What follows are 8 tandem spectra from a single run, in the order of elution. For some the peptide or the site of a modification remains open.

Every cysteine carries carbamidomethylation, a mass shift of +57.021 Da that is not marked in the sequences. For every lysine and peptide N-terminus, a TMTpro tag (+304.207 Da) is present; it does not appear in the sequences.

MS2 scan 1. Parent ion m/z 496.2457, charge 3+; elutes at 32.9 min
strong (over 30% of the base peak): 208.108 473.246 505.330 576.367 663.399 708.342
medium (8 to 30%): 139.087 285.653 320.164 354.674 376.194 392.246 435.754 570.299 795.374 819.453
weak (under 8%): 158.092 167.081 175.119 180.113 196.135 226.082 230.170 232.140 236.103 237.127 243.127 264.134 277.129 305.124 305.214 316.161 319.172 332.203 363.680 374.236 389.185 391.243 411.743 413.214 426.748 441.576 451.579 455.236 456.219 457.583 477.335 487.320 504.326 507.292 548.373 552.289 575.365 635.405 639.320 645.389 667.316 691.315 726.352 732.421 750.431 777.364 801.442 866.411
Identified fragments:
175.119	y1
232.140	y2
319.172	y3
376.194	y4
473.246	y5
237.127	y5^2
570.299	y6
285.653	y6^2
392.246	b1
505.330	b2
576.367	b3
663.399	b4
750.431	b5
158.092	y1-NH3
455.236	y5-H2O
456.219	y5-NH3
552.289	y6-H2O
639.320	y7-H3PO4
320.164	y7-H3PO4^2
726.352	y8-H3PO4
363.680	y8-H3PO4^2
487.320	b2-H2O
645.389	b4-H2O
732.421	b5-H2O
819.453	b6-H3PO4
477.335	a2
548.373	a3
635.405	a4
305.214	cleaved tag
Ranked matches: {"SLASSS(ph)PPGSGR": "99%"}
Precursor error: +0.2 ppm | From protein: Liprin-alpha-1 (PPFIA1, Q13136) | Location: 688-699 | Organism: Homo sapiens | Observed mass: 1485.715 Da | Order taken from the database: none

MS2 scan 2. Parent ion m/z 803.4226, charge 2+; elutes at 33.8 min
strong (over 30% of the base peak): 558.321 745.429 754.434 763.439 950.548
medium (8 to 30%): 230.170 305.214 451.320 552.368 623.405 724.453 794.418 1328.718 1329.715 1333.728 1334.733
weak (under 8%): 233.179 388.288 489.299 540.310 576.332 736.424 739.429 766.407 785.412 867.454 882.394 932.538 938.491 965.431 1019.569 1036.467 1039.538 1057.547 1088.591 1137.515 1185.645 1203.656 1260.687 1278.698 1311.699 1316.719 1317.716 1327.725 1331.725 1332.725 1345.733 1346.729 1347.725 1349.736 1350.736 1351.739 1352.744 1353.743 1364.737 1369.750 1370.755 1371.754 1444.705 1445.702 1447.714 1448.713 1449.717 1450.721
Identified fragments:
451.320	y1
552.368	y2
623.405	y3
724.453	y4
950.548	y6
489.299	b2
882.394	b5
932.538	y6-H2O
1019.569	y7-H3PO4
558.321	b3-H3PO4
965.431	b6-H2O
1036.467	b7-H2O
1057.547	b8-H3PO4
1137.515	b8-H2O
754.434	parent-H3PO4^2
794.418	parent-H2O^2
305.214	cleaved tag
Ranked matches: {"PSS(ph)PETATK": "99%"}
Precursor error: -0.1 ppm | From protein: Serine/arginine repetitive matrix protein 2 (SRRM2, Q9UQ35) | Location: 321-329 | Organism: Homo sapiens | Observed mass: 1604.831 Da | Order taken from the database: P1-S2, P4-E5

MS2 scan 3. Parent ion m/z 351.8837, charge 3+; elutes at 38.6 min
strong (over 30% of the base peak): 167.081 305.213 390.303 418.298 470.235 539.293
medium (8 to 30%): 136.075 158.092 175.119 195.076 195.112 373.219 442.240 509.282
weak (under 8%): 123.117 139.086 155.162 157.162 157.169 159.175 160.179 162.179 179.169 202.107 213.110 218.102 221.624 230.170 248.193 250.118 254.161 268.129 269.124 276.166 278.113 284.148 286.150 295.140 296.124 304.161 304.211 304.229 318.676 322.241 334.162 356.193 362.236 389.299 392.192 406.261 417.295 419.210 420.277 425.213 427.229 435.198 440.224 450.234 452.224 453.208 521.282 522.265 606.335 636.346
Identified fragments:
175.119	y1
276.166	y2
373.219	y3
442.240	y4
221.624	y4^2
539.293	y5
636.346	y6
318.676	y6^2
418.298	b1
158.092	y1-NH3
356.193	y3-NH3
425.213	y4-NH3
213.110	y4-NH3^2
521.282	y5-H2O
522.265	y5-NH3
390.303	a1
139.086	int. PS(-h2o)-CO
167.081	int. PS(-h2o)
195.112	int. PP
250.118	int. S(-h2o)PT-H2O
268.129	int. S(-h2o)PT
305.213	cleaved tag
Ranked matches: {"LPPS(-h2o)PTR": "90%"}
Precursor error: -1.0 ppm | From protein: Multivesicular body subunit 12B (MVB12B, Q9H7P6) | Location: 306-312 | Organism: Homo sapiens | Observed mass: 1052.629 Da | Order taken from the database: none

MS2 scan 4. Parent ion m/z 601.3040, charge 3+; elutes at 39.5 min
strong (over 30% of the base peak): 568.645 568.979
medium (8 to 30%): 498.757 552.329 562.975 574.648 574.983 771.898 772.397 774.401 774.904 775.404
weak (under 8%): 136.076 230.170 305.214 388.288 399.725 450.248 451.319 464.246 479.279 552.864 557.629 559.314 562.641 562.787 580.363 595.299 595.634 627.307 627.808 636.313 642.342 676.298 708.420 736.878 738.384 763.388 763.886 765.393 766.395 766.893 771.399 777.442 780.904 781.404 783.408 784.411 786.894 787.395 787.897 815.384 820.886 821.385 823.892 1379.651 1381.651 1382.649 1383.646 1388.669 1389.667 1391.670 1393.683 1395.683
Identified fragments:
451.319	y1
580.363	y2
708.420	y3
479.279	b2
642.342	b3
399.725	b4^2
464.246	b5^2
676.298	b8^2
777.442	y4-H3PO4
498.757	b6-H3PO4^2
562.787	b7-H3PO4^2
627.307	b8-H3PO4^2
568.645	parent-H3PO4^3
595.299	parent-H2O^3
595.634	parent-NH3^3
136.076	imm(Y)
305.214	cleaved tag
568.979	parent-H3PO4^3 isotope
627.808	b8-H3PO4^2 isotope
Ranked matches: {"SSYRES(ph)QEK": "95%"}
Precursor error: -0.1 ppm | From protein: Receptor-type tyrosine-protein phosphatase zeta (PTPRZ1, P23471) | Location: 1446-1454 | Organism: Homo sapiens | Observed mass: 1800.890 Da | Order taken from the database: S1-S2

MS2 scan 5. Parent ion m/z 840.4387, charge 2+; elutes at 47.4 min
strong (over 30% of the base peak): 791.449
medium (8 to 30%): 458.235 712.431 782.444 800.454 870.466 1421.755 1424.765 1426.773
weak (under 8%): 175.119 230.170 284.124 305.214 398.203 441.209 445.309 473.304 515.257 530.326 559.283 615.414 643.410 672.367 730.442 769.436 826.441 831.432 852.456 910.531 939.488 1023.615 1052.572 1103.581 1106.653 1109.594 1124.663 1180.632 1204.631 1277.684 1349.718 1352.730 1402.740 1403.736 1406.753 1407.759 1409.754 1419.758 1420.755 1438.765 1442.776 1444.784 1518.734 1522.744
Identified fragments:
175.119	y1
458.235	y4
559.283	y5
672.367	y6
870.466	y8
473.304	b2
530.326	b3
643.410	b4
441.209	y4-NH3
852.456	y8-H2O
939.488	y9-H3PO4
1052.572	y10-H3PO4
1109.594	y11-H3PO4
1180.632	y12-H3PO4
712.431	b5-H3PO4
910.531	b7-H3PO4
1023.615	b8-H3PO4
1103.581	b8-H2O
1124.663	b9-H3PO4
1204.631	b9-H2O
445.309	a2
615.414	a4
791.449	parent-H3PO4^2
831.432	parent-H2O^2
284.124	int. PGE
305.214	cleaved tag
Ranked matches: {"PAGLS(ph)PTLTPGER": "98%"}
Precursor error: +0.7 ppm | From protein: Transcription cofactor vestigial-like protein 4 (VGLL4, Q14135) | Location: 145-157 | Organism: Homo sapiens | Observed mass: 1678.863 Da | Order taken from the database: P1-A2, P6-T7, P10-E12

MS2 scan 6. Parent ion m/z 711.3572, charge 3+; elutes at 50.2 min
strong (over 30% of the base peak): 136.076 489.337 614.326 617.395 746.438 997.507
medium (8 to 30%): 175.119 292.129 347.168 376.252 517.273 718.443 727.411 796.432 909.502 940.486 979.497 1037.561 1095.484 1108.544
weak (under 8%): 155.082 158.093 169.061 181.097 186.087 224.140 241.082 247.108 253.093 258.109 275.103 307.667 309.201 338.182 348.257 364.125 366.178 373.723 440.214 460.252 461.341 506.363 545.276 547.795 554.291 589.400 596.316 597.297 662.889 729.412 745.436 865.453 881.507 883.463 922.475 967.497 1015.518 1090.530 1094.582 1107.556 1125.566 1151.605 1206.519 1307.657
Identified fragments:
175.119	y1
347.168	y3
460.252	y4
517.273	y5
614.326	y6
307.667	y6^2
727.411	y7
1095.484	y11
376.252	b1
489.337	b2
617.395	b3
746.438	b4
909.502	b5
1037.561	b6
1094.582	b7
1151.605	b8
158.093	y1-NH3
596.316	y6-H2O
597.297	y6-NH3
796.432	y8-H3PO4
883.463	y9-H3PO4
940.486	y10-H3PO4
997.507	y11-H3PO4
1125.566	y12-H3PO4
1206.519	y12-NH3
729.412	b4-NH3
1307.657	b10-H3PO4
348.257	a1
461.341	a2
589.400	a3
718.443	a4
881.507	a5
155.082	int. PG
186.087	int. QG
258.109	int. QE
292.129	int. YQ
440.214	int. PGLGD
136.076	imm(Y)
Ranked matches: {"ALQEYQGGSS(ph)LPGLGDR": "75%", "ALQEYQGGS(ph)SLPGLGDR": "10%"}
Positional isomers that this scan does not fully resolve.
From protein: Protein dispatched homolog 2 (DISP2, A7MBM2) | Location: 98-114 | Organism: Homo sapiens | Observed mass: 2131.050 Da

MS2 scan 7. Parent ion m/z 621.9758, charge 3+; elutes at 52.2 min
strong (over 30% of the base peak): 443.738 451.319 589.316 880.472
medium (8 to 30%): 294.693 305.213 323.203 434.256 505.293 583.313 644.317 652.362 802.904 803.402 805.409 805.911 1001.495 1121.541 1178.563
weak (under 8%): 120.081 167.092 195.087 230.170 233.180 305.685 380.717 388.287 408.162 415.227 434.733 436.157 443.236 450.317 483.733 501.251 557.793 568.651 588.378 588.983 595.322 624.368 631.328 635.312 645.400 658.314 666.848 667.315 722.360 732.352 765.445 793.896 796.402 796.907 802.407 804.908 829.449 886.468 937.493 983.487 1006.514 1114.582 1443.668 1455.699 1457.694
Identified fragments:
451.319	y1
588.378	y2
294.693	y2^2
645.400	y3
323.203	y3^2
380.717	y4^2
434.256	b1
505.293	b2
652.362	b3
765.445	b4
880.472	b5
937.493	b6
829.449	y5-H3PO4
415.227	y5-H3PO4^2
886.468	y6-H3PO4
443.738	y6-H3PO4^2
1001.495	y7-H3PO4
501.251	y7-H3PO4^2
1114.582	y8-H3PO4
557.793	y8-H3PO4^2
631.328	y9-H3PO4^2
666.848	y10-H3PO4^2
1006.514	b7-H3PO4
1121.541	b8-H3PO4
1178.563	b9-H3PO4
658.314	b10-H3PO4^2
624.368	a3
589.316	parent-H3PO4^3
167.092	int. GH-CO
195.087	int. GH
120.081	imm(F)
305.213	cleaved tag
Ranked matches: {"EAFLN(deam)GS(ph)DGHK": "90%"}
Precursor error: -0.3 ppm | From protein: Cell adhesion molecule 4 (CADM4, Q8NFZ8) | Location: 371-381 | Organism: Homo sapiens | Observed mass: 1862.906 Da | Order taken from the database: none

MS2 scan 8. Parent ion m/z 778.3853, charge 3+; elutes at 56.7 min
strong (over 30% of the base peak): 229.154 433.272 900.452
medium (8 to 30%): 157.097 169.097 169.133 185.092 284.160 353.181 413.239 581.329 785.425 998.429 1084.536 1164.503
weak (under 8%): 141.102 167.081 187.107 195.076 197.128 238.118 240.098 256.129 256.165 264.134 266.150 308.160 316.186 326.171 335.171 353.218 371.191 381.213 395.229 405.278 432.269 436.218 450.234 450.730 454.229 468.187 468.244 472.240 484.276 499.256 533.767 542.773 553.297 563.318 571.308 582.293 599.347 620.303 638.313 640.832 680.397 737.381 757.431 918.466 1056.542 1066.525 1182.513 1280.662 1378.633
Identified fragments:
229.154	y2
316.186	y3
413.239	y4
484.276	y5
581.329	y6
680.397	y7
433.272	b1
998.429	b5
1182.513	b7
1378.633	b9
395.229	y4-H2O
563.318	y6-H2O
599.347	b3-H3PO4
785.425	b4-H3PO4
900.452	b5-H3PO4
1084.536	b7-H3PO4
1164.503	b7-H2O
1280.662	b9-H3PO4
405.278	a1
141.102	int. PA-CO
157.097	int. PS-CO
167.081	int. PS-H2O
169.097	int. PA
169.133	int. PV-CO
185.092	int. PS
187.107	int. VS
197.128	int. PV
238.118	int. APS-H2O
256.129	int. APS
266.150	int. PAP
284.160	int. SPV
353.181	int. PAPS
371.191	int. SPVS
381.213	int. PSPV
450.234	int. PAPSP
468.244	int. PSPVS
472.240	int. PVSST
571.308	int. PVSSTV
Ranked matches: {"QPS(ph)WDPSPVSSTVPAPSPL": "99%"}
Precursor error: +1.2 ppm | From protein: Reticulon-4 (RTN4, Q9NQC3) | Location: 105-123 | Organism: Homo sapiens | Observed mass: 2332.134 Da | Order taken from the database: P2-D5, P6-S7, P8-V9, S10-T12, P18-L19

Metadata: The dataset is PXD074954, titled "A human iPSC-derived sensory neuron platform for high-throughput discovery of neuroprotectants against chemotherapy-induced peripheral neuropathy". Source species: Homo sapiens. Conditions of this sample: run type: fraction series; extract: Fe-NTA phosphopeptide enrichment; fraction: 4. Protease used: trypsin. The instrument was Orbitrap Ascend, and the fragmentation method was HCD.